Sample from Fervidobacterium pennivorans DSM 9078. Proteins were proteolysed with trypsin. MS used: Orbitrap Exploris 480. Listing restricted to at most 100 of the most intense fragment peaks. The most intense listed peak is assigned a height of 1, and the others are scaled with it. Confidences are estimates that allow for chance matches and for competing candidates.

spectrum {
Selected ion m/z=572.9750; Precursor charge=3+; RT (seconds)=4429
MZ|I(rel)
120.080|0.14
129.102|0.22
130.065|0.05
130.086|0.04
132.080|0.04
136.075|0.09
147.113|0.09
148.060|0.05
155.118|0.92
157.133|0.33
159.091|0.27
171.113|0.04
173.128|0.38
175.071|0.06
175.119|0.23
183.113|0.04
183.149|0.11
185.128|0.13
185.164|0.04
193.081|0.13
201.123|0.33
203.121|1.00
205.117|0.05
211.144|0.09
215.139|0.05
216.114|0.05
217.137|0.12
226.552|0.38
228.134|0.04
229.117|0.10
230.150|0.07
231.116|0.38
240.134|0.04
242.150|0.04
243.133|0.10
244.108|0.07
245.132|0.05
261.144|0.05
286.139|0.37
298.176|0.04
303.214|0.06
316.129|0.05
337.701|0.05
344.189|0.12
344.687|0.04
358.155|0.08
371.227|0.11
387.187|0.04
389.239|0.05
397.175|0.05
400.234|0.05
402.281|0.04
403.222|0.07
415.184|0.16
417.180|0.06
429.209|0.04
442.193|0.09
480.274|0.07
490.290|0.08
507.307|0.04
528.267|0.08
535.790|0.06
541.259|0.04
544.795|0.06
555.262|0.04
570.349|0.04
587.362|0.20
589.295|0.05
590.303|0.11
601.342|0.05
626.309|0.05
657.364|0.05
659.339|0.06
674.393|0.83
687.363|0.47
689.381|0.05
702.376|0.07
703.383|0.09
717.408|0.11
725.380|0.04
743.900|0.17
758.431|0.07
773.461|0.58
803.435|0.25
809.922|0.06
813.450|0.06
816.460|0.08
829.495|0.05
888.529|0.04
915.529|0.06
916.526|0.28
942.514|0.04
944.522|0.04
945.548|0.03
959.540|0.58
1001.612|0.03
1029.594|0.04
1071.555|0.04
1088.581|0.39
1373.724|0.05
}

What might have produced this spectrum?
VMLGDIEWVSGQVKR - 99%

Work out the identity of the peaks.
175.119 y1 +R | 303.214 y2 +K | 402.281 y3 +V | 587.362 y5 +GQ | 674.393 y6 +S | 337.701 y6++ | 773.461 y7 +V | 959.540 y8 +W | 480.274 y8++ | 1088.581 y9 +E | 544.795 y9++ | 601.342 y10++ +I | 1373.724 y12 +GD | 687.363 y12++ | 743.900 y13++ +L | 231.116 b2 +VM | 657.364 y6-NH3 | 942.514 y8-NH3 | 1071.555 y9-NH3 | 535.790 y9-H2O++ | 203.121 a2 | 171.113 int. LG | 201.123 int. DI-CO | 215.139 int. IE-CO | 217.137 int. ML-CO | 228.134 int. QV | 229.117 int. DI | 243.133 int. IE | 245.132 int. ML | 286.139 int. LGD | 316.129 int. EW | 415.184 int. GDIE | 417.180 int. MLGD | 159.091 imm(W)